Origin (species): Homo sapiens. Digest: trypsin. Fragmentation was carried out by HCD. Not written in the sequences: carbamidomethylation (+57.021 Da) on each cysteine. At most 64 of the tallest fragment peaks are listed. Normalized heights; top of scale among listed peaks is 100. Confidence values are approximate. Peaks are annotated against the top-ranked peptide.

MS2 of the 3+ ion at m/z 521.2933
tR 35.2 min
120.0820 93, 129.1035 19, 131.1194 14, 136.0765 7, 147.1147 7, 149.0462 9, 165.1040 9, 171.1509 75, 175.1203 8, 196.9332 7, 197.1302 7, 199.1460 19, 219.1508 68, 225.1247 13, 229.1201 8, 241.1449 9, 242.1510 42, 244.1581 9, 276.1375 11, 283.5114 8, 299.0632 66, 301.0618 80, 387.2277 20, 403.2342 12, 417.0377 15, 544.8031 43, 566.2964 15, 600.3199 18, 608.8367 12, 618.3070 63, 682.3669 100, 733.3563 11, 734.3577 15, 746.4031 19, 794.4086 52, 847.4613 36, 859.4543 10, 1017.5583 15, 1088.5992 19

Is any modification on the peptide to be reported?
No, none.

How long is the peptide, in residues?
Number of residues: 14.

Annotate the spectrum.
120.0820 → imm. F
171.1509 → a2
175.1203 → y1
199.1460 → b2
242.1510 → int. AGL
276.1375 → int. FQ
544.8031 → y10++
600.3199 → y11-NH3++
608.8367 → y11++
618.3070 → y5
682.3669 → y12++
746.4031 → y6
847.4613 → y7
1017.5583 → y9
1088.5992 → y10

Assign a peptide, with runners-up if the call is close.
1. VVFQAGLTKPSQMR: very strong, 99%